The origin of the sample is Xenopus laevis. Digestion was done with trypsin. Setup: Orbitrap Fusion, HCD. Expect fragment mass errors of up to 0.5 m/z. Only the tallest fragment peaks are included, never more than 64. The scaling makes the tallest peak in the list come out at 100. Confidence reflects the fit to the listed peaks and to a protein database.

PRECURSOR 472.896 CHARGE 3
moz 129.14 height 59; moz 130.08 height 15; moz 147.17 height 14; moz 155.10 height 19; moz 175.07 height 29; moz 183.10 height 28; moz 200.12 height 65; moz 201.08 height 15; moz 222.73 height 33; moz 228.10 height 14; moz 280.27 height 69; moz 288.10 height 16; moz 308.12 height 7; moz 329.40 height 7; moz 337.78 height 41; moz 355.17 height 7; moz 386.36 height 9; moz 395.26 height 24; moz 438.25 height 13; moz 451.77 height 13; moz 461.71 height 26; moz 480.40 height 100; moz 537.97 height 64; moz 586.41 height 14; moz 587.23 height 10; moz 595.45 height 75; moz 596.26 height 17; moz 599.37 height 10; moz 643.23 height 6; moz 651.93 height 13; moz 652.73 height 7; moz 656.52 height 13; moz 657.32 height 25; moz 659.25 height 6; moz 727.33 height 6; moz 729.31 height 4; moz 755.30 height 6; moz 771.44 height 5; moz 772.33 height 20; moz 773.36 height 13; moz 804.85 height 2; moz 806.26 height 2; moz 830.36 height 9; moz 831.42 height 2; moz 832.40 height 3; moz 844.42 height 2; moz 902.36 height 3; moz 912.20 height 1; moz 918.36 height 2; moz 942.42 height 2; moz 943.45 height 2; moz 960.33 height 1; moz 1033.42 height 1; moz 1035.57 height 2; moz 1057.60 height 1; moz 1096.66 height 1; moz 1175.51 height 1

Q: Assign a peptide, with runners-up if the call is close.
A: NLDDGIDDDRLR [99%]

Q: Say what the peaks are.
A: y1+ (175.07), y2+ (288.10), y3++ (222.73), y4++ (280.27), y5++ (337.78), y6++ (395.26), y7+ (902.36), y7++ (451.77), y8++ (480.40), y9++ (537.97), y10++ (595.45), y11++ (651.93), b2+ (228.10), y5-NH3+ (657.32), y6-H2O+ (771.44), y6-NH3+ (772.33), y6-H2O++ (386.36), y8-NH3+ (942.42), y10-H2O++ (586.41), a2+ (200.12)